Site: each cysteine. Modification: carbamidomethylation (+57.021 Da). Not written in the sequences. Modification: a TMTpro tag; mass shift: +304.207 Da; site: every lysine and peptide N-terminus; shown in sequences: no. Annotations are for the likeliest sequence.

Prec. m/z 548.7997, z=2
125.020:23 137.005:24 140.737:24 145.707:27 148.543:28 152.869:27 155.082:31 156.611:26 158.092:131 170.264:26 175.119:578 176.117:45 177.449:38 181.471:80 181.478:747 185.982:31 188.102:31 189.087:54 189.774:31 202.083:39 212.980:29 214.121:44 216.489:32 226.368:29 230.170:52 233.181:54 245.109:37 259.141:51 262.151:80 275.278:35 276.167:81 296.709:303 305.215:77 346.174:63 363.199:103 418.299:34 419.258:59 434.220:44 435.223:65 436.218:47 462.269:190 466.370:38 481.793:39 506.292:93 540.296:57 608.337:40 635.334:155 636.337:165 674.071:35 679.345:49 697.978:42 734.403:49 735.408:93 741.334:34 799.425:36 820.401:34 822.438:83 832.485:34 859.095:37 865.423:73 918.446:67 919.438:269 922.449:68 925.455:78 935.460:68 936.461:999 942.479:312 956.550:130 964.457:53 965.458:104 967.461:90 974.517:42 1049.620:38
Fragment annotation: 175.119 = y1 | 276.167 = y2 | 363.199 = y3 | 462.269 = y4 | 419.258 = b1 | 506.292 = b2 | 635.334 = b3 | 734.403 = b4 | 158.092 = y1-NH3 | 259.141 = y2-NH3 | 346.174 = y3-NH3 | 305.215 = intact tag
Ranking:
  NSEVSTR (0.98)
Modifications: only the fixed ones
Precursor mass error: +0.3 ppm
Share of listed intensity explained: 23%
Bonds covered: 6 of 6
Observed mass: 1095.585 Da
Stretches of unproven order: none

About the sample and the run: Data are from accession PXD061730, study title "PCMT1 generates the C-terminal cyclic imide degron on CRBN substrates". The study's record names Homo sapiens and Mus musculus. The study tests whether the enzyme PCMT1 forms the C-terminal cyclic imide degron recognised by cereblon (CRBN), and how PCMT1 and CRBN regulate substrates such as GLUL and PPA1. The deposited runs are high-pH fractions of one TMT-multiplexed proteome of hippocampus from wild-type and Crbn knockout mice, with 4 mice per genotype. Digested with trypsin. Fragment spectra were generated by HCD and measured on Orbitrap Eclipse.